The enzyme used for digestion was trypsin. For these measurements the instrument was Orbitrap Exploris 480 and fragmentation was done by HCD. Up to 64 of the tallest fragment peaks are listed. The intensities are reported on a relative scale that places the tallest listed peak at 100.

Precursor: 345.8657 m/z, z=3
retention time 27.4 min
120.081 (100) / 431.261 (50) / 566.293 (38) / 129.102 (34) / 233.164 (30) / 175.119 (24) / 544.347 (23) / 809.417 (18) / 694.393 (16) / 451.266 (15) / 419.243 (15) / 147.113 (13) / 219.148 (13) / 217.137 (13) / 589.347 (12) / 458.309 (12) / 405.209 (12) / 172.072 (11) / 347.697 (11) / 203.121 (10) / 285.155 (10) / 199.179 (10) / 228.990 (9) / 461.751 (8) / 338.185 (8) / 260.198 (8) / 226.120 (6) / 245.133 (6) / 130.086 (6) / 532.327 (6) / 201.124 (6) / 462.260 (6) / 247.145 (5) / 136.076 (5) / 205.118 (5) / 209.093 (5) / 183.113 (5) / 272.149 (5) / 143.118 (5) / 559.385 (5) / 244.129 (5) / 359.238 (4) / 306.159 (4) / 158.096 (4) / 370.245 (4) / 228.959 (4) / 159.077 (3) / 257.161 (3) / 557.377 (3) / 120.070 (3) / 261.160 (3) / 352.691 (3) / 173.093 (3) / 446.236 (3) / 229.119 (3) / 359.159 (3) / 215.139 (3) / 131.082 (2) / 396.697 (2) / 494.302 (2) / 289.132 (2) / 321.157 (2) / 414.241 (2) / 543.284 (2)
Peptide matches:
* ILDKDLYR, near certain
Modifications: none
Molecular formula: C47H78N12O14
Calculated monoisotopic mass: 1034.5760 Da
Precursor error: -0.7 ppm
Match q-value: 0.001
Order not fixed by the main ion series: none
Ions assigned:
m/z 136.076: imm. Y
m/z 175.119: y1
m/z 199.179: a2
m/z 321.157: y2-NH3
m/z 338.185: y2
m/z 347.697: y5^2
m/z 359.159: int. DKD
m/z 396.697: y6-NH3^2
m/z 405.209: y6^2
m/z 451.266: y3
m/z 461.751: y7^2
m/z 566.293: y4
m/z 694.393: y5
m/z 809.417: y6